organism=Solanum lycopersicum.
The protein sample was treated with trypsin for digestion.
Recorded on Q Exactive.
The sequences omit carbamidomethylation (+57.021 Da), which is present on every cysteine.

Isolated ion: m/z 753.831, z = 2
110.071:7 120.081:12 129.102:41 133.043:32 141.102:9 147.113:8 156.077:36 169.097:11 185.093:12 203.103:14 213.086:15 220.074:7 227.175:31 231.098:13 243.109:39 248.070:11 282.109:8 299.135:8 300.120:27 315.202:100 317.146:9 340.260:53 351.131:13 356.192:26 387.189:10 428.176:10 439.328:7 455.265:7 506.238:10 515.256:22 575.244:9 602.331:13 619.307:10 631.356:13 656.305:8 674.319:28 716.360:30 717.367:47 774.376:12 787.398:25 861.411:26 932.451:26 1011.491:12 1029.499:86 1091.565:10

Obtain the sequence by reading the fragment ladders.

Neutral mass 1505.647 Da (precursor m/z 753.831, 2+).

The y ladder begins at 19.018 (water plus a proton) and is read from the C-terminus:
y1 156.077: +137.059 = H
y2 243.109: +87.032 = S
y3 356.192: +113.083 = L/I
y4 455.265: +99.073 = V
y5 602.331: +147.066 = F
y6 717.367: +115.036 = D
y7 774.376: +57.009 = G
y8 861.411: +87.035 = S
y9 932.451: +71.040 = A
y10 1029.499: +97.048 = P
Delta mass, final y ion to intact peptide (MH+): 477.16 = a gap (residues unknown)

The steps fix <477.16>PASGDFVLSH, where a mass stands for residues that they leave open. Mass does not tell L from I, so L stands for either.

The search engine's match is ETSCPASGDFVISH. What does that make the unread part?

Gap 477.16 -> ETSC[Carbamidomethyl] (477.153)
Total: 1505.646 Da calculated, 1505.647 Da from the precursor.

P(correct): 99%
Fragment assignments: immonium H = 110.07, immonium F = 120.08, immonium C(cam) = 133.04, PA-CO internal = 141.10, y1+ = 156.08, PA internal = 169.10, a2+ = 203.10, b2-H2O+ = 213.09, SC-CO internal = 220.07, b2+ = 231.10, y2+ = 243.11, SC internal = 248.07, b3-H2O+ = 300.12, y3+ = 356.19, PASGD internal = 428.18, y4+ = 455.27, y10++ = 515.26, PASGDF internal = 575.24, y5+ = 602.33, y6+ = 717.37, y7+ = 774.38, y8+ = 861.41, y9+ = 932.45, y10-H2O+ = 1011.49, y10+ = 1029.50